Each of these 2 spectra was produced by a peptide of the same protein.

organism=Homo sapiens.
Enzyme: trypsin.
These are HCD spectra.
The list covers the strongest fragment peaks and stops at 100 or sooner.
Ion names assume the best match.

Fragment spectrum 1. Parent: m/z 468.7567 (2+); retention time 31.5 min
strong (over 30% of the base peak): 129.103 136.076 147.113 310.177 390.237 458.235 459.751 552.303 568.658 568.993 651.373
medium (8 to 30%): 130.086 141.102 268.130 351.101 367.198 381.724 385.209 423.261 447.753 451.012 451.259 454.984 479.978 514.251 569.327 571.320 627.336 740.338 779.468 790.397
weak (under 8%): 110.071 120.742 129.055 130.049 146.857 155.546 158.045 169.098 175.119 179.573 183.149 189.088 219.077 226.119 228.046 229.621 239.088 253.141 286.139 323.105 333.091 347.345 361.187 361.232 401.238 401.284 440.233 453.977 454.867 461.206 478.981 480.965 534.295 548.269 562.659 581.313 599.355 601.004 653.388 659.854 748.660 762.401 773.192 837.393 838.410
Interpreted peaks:
147.113: y1
310.177: y2
423.261: y3
552.303: y4
651.373: y5
779.468: y6
390.237: y6^2
158.045: b1
286.139: b2
385.209: b3
514.251: b4
627.336: b5
790.397: b6
129.103: y1-18
130.086: y1-17
534.295: y4-18
381.724: y6-17^2
268.130: b2-18
367.198: b3-18
130.049: a1
762.401: a6
459.751: p-18^2
136.076: Y immonium
Candidate sequences: {"[Acetyl]-DKVEIYK": "99%"}

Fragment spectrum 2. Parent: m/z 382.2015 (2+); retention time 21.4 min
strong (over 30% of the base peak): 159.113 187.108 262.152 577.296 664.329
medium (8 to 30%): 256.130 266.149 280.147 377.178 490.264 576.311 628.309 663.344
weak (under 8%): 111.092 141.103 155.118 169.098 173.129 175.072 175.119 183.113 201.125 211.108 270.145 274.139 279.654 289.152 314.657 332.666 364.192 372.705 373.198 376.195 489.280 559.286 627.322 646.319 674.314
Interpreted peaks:
175.119: y1
262.152: y2
377.178: y3
490.264: y4
577.296: y5
289.152: y5^2
664.329: y6
332.666: y6^2
187.108: b2
274.139: b3
559.286: y5-18
280.147: y5-18^2
646.319: y6-18
169.098: b2-18
256.130: b3-18
159.113: a2
373.198: p-18^2
173.129: internal SI-28
175.072: internal SS
183.113: internal SI-18
201.125: internal SI
Candidate sequences: {"VSSIN[Deamidated]SR": "99%"}

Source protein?
Exosome complex component CSL4 (EXOSC1, Q9Y3B2).

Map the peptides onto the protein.
VSSINSR (75-81), DKVEIYK (114-120).

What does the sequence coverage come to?
14/195 residues (7%).